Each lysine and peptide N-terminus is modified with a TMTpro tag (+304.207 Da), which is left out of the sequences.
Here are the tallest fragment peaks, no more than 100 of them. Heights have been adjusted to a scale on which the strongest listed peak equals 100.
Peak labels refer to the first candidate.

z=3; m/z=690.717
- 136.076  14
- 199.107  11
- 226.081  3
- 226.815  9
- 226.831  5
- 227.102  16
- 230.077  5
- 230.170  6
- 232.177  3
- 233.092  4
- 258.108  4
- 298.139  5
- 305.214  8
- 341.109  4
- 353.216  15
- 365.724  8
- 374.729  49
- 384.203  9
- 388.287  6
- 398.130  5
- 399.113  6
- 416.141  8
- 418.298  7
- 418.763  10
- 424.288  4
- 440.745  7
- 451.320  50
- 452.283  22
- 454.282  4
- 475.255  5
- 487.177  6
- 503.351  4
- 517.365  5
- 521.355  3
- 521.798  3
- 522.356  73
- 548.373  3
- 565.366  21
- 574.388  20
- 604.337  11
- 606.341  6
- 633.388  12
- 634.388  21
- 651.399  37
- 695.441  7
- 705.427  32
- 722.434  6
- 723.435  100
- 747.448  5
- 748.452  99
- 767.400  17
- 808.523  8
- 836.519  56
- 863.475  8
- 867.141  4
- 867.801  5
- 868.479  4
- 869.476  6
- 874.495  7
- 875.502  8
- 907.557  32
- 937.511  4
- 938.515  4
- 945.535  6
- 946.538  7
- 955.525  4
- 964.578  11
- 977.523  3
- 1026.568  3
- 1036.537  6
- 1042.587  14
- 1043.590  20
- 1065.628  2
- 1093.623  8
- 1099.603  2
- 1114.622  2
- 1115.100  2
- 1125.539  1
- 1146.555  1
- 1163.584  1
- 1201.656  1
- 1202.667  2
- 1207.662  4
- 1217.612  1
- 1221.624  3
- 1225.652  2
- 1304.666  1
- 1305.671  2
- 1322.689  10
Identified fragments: b4 = 723.435, y4 = 748.452, y2 = 522.356, b5 = 836.519, y1 = 451.320, y4^2 = 374.729, y3 = 651.399, b6 = 907.557, b4-H2O = 705.427, b1 = 452.283, b2 = 565.366, b3-H2O = 634.388, int PE = 227.102, y3-H2O = 633.388, b7 = 964.578, int PE-CO = 199.107, b10 = 1322.689, a5 = 808.523, y5 = 863.475, y4-H2O^2 = 365.724, tag ion = 305.214, int GEND = 416.141, b8 = 1093.623, a4 = 695.441, int ND = 230.077, int PEA = 298.139, a1 = 424.288, int AGE = 258.108, b9 = 1207.662, y6 = 977.523, b10-NH3 = 1305.671, a8 = 1065.628, y8 = 1163.584, y8-NH3 = 1146.555
Suggested sequence: FLSALAGENDPEAK, confident
Calculated monoisotopic mass: 2069.1290 Da | Cleavages seen: 12 of 13 | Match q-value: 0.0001 | Observed mass: 2069.129 Da

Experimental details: The digestion used trypsin. Spectra were acquired on Orbitrap Fusion Lumos.